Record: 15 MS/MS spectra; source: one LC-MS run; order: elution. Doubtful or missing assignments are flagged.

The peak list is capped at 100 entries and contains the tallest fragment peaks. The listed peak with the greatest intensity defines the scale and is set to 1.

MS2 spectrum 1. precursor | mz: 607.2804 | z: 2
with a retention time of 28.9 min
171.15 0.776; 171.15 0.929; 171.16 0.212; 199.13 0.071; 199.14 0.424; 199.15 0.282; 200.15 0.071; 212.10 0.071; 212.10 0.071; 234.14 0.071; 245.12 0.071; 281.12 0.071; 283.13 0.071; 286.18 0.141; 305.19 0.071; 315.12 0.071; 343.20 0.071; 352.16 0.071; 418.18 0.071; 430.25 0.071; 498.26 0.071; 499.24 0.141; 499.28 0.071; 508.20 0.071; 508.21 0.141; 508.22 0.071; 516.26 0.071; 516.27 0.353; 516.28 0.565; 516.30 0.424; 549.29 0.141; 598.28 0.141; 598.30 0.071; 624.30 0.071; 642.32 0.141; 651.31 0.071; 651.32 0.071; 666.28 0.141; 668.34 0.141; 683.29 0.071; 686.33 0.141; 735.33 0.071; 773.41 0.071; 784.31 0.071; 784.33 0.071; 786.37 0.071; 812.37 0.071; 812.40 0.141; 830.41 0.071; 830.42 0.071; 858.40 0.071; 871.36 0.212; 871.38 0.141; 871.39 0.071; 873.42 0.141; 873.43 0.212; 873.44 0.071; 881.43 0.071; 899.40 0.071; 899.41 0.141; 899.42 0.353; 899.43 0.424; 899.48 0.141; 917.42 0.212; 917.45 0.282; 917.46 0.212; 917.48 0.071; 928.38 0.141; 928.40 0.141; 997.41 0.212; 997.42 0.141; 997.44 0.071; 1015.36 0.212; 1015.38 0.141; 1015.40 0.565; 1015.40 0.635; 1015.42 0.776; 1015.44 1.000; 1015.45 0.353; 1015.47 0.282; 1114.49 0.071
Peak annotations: y2 +SK = 234.14, y5 +PNA = 516.28, y6 +S[+79.9663] = 683.29, y7 +T = 784.33, y8 +S = 871.36, y9 +G = 928.38, y10 +S = 1015.40, y10^2 = 508.21, y11 +V = 1114.49, b2 +VV = 199.14, b3 +S = 286.18, b4 +G = 343.20, y5-H2O = 498.26, y5-NH3 = 499.24, y9-H3PO4 = 830.41, y10-H3PO4 = 917.42, y10-H2O = 997.41, a2 = 171.15
Putative peptide: VVSGSTS[+79.9663]PNASK (confidence 90%); else VVSGST[+79.9663]SPNASK (confidence 5%)
PTMs: phosphorylation on S7

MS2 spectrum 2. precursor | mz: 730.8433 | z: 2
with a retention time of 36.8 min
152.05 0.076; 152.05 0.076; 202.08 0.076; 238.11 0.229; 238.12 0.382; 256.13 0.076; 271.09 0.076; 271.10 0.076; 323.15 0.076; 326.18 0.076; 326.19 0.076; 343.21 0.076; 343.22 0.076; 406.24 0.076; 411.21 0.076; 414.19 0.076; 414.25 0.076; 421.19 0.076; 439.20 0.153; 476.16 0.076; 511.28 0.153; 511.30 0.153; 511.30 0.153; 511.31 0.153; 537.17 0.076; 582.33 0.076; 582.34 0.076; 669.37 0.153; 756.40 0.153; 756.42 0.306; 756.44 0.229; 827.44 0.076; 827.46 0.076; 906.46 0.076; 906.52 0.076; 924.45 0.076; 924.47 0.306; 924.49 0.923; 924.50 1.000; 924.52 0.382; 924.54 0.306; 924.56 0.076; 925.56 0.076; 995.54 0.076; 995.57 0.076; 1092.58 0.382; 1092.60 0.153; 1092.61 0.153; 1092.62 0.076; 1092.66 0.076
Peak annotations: y3 +PAR = 343.21, y4 +A = 414.25, y5 +P = 511.30, y6 +A = 582.34, y7 +S = 669.37, y8 +S = 756.40, y9 +A = 827.44, y10 +P = 924.49, y12 +PA = 1092.58, b2 +SN = 202.08, b5 +S[+79.9663]PA = 537.17, y3-NH3 = 326.18, b3-H3PO4 = 271.10, b5-H3PO4 = 439.20, internal-PAS-H2O = 238.12, internal-PAS = 256.13
Putative peptide: SNS[+79.9663]PAPASSAPAPAR (confidence 80%); else S[+79.9663]NSPAPASSAPAPAR (confidence 15%)

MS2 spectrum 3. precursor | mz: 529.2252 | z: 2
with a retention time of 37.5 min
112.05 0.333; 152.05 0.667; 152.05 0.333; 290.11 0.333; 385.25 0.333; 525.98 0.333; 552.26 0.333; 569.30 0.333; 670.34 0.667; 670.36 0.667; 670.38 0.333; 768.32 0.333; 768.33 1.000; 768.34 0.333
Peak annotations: y3 +PLR = 385.25, y4 +S[+79.9663] = 552.26, y6 +TD = 768.33, b3 +AAM[+15.9949] = 290.11, y5-H3PO4 = 569.30, y6-H3PO4 = 670.34
Putative peptide: AAM[+15.9949]TDS[+79.9663]PLR (confidence 98%)
PTMs: oxidation on M3 and phosphorylation on S6

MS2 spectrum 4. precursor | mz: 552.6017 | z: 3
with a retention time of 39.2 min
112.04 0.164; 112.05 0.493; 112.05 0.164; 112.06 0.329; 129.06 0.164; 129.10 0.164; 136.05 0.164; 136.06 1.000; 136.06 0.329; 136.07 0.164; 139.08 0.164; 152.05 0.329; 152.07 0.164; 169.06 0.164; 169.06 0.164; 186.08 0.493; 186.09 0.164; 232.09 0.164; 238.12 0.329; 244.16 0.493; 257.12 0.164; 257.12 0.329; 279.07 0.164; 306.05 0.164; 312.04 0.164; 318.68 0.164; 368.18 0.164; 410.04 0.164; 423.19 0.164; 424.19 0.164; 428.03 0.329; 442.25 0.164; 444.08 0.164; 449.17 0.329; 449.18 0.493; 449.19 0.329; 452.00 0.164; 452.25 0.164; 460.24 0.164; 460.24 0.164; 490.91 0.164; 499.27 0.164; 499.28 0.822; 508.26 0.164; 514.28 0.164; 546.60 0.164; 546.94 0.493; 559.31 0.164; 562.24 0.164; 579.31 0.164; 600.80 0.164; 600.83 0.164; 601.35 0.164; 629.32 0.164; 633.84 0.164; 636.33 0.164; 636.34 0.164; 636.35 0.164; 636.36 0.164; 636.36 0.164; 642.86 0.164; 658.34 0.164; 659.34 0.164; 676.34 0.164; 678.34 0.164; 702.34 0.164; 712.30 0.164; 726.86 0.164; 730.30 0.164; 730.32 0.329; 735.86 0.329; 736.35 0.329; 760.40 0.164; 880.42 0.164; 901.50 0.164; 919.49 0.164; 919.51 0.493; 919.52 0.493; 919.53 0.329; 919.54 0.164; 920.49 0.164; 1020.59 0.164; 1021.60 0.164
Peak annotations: y2 +PK = 244.16, y5 +GPT = 499.28, y6 +H = 636.35, y6^2 = 318.68, y9 +PSV = 919.51, y11^2 +PT = 559.31, y14^2 +ATT[+79.9663] = 735.86, y14^3 = 490.91, b2 +GQ = 186.09, b3 +A = 257.12, y9-H2O = 901.50, y12-H3PO4^2 = 600.83, y14-H2O^2 = 726.86, b2-NH3 = 169.06, b8-H3PO4 = 736.35, precursor-H2O^3 = 546.60
Putative peptide: GQATT[+79.9663]PTPSVHGPTPK (confidence 85%); else GQATTPT[+79.9663]PSVHGPTPK (confidence 10%)
PTMs: phosphorylation on T5

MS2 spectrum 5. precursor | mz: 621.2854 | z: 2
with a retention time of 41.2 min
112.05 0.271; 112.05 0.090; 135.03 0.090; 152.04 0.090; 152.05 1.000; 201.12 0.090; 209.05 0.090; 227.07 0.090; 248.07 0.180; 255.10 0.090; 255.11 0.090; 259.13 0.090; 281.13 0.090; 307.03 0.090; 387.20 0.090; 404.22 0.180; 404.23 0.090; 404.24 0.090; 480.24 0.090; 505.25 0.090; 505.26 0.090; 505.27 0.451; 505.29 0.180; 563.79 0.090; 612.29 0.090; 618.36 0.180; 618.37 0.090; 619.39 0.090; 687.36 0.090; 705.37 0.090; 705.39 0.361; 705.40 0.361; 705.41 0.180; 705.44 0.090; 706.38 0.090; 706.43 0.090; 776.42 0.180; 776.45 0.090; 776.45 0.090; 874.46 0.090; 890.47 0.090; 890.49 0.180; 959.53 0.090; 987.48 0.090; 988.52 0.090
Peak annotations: y4 = 404.22, y5 +T = 505.27, y7 +SL = 705.39, y8 +A = 776.42, y9 +N = 890.47
Putative peptide: S[+79.9663]PSNASLTGATR (confidence 85%); else SPS[+79.9663]NASLTGATR (confidence 10%)
PTMs: phosphorylation on S1

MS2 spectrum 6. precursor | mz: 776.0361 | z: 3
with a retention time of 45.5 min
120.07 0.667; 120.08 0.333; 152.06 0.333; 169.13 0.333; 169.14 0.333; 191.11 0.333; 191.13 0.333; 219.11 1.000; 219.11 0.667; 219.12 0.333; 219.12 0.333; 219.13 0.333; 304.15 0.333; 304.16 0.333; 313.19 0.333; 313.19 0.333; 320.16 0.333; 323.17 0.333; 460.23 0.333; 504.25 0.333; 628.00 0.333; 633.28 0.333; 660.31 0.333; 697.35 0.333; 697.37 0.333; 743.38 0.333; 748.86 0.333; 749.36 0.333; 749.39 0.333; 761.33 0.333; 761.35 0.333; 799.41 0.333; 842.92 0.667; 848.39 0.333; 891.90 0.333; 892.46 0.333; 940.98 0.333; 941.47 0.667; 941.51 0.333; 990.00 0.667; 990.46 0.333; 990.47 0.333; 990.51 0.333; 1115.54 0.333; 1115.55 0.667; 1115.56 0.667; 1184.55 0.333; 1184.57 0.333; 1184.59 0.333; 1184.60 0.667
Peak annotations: y2 +ER = 304.16, y4 +AE = 504.25, y5 +E = 633.28, y6 +Q = 761.35, y9 +PEK = 1115.54, y14^2 = 848.39, y15^2 +S = 891.90, b2 +FA = 219.11, y10-H3PO4 = 1184.55, y13-H3PO4^2 = 748.86, y14-H3PO4^2 = 799.41, y15-H3PO4^2 = 842.92, y16-H3PO4^2 = 892.46, y17-H3PO4^2 = 940.98, a3 = 320.16, precursor-H3PO4^3 = 743.38, internal-PSK = 313.19, y13-H3PO4^2 iso1 = 749.36
Putative peptide: FAEPVSTPSKS[+79.9663]PEKQEAEER (confidence 90%); else FAEPVST[+79.9663]PSKSPEKQEAEER (confidence 5%)
PTMs: phosphorylation on S11

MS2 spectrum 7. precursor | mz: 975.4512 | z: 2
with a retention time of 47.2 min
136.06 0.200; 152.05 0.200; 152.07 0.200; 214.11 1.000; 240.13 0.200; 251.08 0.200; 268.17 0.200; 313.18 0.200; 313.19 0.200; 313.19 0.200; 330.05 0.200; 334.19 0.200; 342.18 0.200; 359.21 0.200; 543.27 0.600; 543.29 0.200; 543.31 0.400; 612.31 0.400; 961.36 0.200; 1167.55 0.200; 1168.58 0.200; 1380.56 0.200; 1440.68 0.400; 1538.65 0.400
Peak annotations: y3 +PSR = 359.21, y5 +PS = 543.29, y14 = 1380.56, y16 +SA = 1538.65, b2 +VN = 214.11, b3 +V = 313.19, y3-NH3 = 342.18, y6-H3PO4 = 612.31, y13-H3PO4 = 1167.55, internal-NVV = 313.19
Putative peptide: VNVVSADGGNGNGVS[+79.9663]PSPSR (confidence 80%); else VNVVSADGGNGNGVSPS[+79.9663]PSR (confidence 10%)

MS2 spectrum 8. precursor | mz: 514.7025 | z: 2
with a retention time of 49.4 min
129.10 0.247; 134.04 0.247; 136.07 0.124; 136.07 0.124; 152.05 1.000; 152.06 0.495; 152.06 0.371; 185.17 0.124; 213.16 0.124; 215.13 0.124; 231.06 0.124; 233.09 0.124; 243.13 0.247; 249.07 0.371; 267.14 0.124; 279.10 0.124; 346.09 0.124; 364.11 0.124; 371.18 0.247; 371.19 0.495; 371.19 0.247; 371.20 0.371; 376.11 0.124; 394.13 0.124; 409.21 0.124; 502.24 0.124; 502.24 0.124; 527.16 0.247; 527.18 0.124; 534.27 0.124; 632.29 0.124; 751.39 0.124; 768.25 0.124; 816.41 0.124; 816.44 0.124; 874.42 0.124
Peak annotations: y2 +DD = 249.07, y4 +YD = 527.16, b3 +LEQ = 371.19, b4 +M = 502.24, y2-H2O = 231.06, y3-H2O = 346.09, y6-H2O = 768.25, internal-YDD = 394.13
Putative peptide: LEQMYDDD (confidence 98%)
PTMs: none

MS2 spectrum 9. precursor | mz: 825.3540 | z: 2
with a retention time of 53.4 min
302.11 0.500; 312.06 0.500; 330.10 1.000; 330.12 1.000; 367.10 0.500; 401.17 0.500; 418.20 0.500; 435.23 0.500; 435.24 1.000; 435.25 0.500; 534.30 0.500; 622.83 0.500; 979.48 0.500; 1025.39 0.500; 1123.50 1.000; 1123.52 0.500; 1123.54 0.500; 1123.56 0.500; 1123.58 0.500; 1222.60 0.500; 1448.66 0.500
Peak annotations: y3 +PYR = 435.24, y4 +V = 534.30, y8 = 979.48, y10 +GS = 1123.54, y11 +V = 1222.60, y3-NH3 = 418.20, b3-H3PO4 = 330.12
Putative peptide: MS[+79.9663]EVGSESTQVPYR (confidence 90%)
PTMs: phosphorylation on S2

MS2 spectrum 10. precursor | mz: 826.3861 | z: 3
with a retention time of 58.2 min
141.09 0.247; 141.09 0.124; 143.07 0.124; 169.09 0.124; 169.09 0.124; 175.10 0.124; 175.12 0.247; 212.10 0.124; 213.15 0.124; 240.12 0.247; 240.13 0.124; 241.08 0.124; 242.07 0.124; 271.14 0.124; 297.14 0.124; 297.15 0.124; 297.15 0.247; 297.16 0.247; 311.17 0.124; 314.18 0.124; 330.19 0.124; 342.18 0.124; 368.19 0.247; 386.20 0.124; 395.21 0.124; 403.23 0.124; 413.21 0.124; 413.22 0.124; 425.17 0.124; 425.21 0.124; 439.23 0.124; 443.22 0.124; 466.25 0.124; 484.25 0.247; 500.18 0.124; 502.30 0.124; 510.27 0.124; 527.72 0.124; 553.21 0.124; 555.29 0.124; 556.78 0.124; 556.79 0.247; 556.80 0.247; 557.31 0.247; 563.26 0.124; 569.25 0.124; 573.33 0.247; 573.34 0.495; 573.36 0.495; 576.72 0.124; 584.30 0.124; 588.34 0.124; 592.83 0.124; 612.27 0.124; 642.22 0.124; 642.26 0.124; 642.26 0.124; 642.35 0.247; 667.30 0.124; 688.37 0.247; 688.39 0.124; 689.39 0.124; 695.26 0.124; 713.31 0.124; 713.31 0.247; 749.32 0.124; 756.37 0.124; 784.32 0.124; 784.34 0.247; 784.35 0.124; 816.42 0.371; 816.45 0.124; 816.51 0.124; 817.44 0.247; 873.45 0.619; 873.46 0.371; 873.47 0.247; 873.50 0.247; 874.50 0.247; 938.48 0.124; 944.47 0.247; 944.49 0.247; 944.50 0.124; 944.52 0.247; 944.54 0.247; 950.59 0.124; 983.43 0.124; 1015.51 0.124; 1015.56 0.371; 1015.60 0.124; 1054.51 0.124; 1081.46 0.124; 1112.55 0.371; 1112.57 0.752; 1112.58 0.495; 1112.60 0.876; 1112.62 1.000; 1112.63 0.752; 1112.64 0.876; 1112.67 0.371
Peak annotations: y1 +R = 175.12, y3 +LD = 403.23, y4 +V = 502.30, y5 +A = 573.33, y6 +D = 688.37, y8 +GA = 816.42, y9 +G = 873.45, y10 +A = 944.47, y11 +A = 1015.51, y12 +P = 1112.57, y12^2 = 556.79, b4 = 271.14, b5 +A = 342.18, b6 +A = 413.21, b7 +A = 484.25, b8 +A = 555.29, y3-NH3 = 386.20, b6-H2O = 395.21
Putative peptide: AAAGAAAAS[+79.9663]GGSDGGAAAPAAGGADAVLDR (confidence 50%); else AAAGAAAASGGS[+79.9663]DGGAAAPAAGGADAVLDR (confidence 45%)

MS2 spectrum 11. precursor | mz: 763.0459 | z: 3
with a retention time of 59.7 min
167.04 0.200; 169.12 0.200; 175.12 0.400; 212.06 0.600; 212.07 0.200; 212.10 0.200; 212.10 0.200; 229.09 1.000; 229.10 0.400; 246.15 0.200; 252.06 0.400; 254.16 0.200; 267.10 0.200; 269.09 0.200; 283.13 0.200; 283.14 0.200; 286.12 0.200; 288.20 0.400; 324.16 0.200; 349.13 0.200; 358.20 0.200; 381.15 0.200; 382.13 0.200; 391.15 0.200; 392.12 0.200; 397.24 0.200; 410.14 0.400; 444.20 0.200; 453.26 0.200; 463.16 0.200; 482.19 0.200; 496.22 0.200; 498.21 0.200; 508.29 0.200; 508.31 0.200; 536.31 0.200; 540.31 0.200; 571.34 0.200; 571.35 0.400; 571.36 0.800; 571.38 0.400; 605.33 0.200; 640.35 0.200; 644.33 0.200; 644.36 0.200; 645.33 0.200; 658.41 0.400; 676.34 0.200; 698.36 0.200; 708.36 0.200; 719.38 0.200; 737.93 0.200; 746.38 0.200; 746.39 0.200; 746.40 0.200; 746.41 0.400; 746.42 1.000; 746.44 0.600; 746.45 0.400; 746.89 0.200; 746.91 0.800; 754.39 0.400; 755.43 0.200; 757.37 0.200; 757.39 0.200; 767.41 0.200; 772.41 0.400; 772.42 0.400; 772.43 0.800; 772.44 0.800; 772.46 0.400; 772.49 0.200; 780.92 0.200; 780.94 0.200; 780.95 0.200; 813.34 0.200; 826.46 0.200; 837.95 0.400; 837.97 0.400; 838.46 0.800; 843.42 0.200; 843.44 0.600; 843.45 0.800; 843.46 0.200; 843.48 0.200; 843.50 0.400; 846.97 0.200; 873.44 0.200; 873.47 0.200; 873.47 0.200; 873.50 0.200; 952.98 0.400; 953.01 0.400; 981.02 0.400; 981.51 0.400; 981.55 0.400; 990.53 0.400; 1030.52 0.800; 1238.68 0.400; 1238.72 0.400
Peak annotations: y1 +R = 175.12, y2 +L = 288.20, y5 +PVS = 571.36, y7 +NS = 772.43, y8 +A = 843.46, y12 = 1238.68, y14^2 +PR = 746.42, b2 +NN = 229.09, b3 +G = 286.12, y3-NH3 = 358.20, y15-H3PO4^2 = 780.94, y16-H3PO4^2 = 837.95, y17-H3PO4^2 = 873.47, y20-H3PO4^2 = 981.02, b2-NH3 = 212.07, b3-NH3 = 269.09, precursor-NH3^3 = 757.37, internal-PVSL = 397.24, y16-H3PO4^2 iso1 = 838.46
Putative peptide: NNGGTANS[+79.9663]PRPNALANSPVSLR (confidence 99%)
PTMs: phosphorylation on S8

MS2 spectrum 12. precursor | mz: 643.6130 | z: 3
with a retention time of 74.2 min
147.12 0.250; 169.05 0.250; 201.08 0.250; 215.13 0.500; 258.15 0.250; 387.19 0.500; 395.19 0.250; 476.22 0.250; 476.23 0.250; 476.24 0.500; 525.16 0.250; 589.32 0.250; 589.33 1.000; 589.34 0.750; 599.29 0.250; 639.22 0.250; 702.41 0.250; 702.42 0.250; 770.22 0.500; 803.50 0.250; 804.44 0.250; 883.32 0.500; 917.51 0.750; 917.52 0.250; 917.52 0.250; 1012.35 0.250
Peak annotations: y4 = 476.23, y5 +L = 589.32, y6 +L = 702.41, y8 +NT = 917.51, y2-H2O = 258.15, y3-H2O = 387.19
Putative peptide: EGDS[+79.9663]GDELENTLLAEEK (confidence 80%); else EGDSGDELENT[+79.9663]LLAEEK (confidence 5%)

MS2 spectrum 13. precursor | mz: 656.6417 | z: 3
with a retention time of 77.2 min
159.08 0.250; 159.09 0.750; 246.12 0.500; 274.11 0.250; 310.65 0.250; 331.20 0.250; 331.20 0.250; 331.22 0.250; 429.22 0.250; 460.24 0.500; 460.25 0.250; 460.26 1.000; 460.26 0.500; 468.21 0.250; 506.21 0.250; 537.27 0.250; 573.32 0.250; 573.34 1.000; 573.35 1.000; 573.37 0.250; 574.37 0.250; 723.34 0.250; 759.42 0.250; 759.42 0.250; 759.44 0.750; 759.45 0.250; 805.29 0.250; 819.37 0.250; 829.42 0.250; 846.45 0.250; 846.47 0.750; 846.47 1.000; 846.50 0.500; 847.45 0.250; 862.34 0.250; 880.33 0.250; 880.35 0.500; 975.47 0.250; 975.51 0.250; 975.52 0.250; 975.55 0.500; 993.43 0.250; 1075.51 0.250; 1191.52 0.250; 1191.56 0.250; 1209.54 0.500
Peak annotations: y3 +VGR = 331.20, y4 +E = 460.25, y5 +I = 573.34, y6 +W = 759.42, y7 +S = 846.45, y8 +E = 975.51, b9 = 880.33, y7-NH3 = 829.42, b8-H2O = 805.29
Putative peptide: TAHGTS[+79.9663]TSGLESWIEVGR (confidence 25%); else TAHGT[+79.9663]STSGLESWIEVGR (confidence 25%); else T[+79.9663]AHGTSTSGLESWIEVGR (confidence 20%); else TAHGTST[+79.9663]SGLESWIEVGR (confidence 10%)

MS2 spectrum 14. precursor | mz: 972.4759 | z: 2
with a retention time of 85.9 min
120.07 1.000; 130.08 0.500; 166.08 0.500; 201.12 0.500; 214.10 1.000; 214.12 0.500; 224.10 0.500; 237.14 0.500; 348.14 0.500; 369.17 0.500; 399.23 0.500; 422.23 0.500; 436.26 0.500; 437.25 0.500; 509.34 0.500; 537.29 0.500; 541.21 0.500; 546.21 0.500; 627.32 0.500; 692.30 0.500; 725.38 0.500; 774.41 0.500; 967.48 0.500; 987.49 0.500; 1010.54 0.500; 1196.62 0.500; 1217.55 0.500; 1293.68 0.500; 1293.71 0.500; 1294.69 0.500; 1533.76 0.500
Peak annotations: y4 = 436.26, y7 +MSA = 725.38, y11 = 1196.62, y12 +P = 1293.68, b3 +AAA = 214.12, y16-H3PO4 = 1533.76, y12 iso1 = 1294.69
Putative peptide: AAAVGGGS[+79.9663]PPLNFMSAAAFK (confidence 90%)
PTMs: phosphorylation on S8

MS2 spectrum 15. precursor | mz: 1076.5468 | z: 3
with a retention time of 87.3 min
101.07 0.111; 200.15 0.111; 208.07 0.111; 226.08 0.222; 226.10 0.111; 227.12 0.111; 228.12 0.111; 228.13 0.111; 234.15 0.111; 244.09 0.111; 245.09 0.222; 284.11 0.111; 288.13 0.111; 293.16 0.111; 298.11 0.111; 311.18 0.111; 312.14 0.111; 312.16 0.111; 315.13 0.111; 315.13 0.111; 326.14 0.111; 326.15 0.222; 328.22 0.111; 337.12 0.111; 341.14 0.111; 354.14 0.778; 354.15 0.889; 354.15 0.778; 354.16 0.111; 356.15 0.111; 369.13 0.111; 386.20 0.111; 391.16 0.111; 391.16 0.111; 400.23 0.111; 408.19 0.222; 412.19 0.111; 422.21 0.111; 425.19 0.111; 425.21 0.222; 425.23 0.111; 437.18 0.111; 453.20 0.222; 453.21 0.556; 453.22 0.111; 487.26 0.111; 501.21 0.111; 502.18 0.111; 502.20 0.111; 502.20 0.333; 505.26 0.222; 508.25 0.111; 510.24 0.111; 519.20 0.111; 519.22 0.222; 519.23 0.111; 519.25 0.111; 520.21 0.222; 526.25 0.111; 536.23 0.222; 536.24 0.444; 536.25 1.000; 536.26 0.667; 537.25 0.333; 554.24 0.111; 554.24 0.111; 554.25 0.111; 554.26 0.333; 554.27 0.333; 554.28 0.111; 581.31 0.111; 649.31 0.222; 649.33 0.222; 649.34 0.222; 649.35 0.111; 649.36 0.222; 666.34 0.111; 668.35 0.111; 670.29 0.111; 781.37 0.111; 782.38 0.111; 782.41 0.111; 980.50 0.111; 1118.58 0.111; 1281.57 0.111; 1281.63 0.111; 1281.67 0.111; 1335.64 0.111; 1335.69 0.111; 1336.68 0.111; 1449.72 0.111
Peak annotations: y6 = 666.34, y7 +D = 781.37, y9 +AK = 980.50, y12 +PEE = 1335.64, b2 +[-17.0265]-QN = 226.08, b3 +Q = 354.14, b4 +V = 453.21, b5 +T = 554.25, b24^2 = 1281.63, y2-NH3^2 = 101.07, y6-NH3 = 649.31, b5-H2O = 536.25, b6-H2O = 649.33, a3 = 326.14, a4 = 425.21, internal-ANE = 315.13, internal-TIL = 328.22
Putative peptide: [-17.0265]-QNQVTILANEAVSAENINPEEAKDAFETAK (confidence 90%)
PTMs: cyclisation to pyroglutamate on the N-terminus

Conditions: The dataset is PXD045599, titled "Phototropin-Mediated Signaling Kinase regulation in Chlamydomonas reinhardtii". Biological source: Chlamydomonas reinhardtii. Cell lysis, methanol-chloroform precipitation, trypsin digestion, C18 cleanup, Fe-IMAC phosphopeptide enrichment, nanoUPLC C18 separation, TripleTOF 5600, label-free. Protease used: trypsin. These spectra were measured on TripleTOF 5600.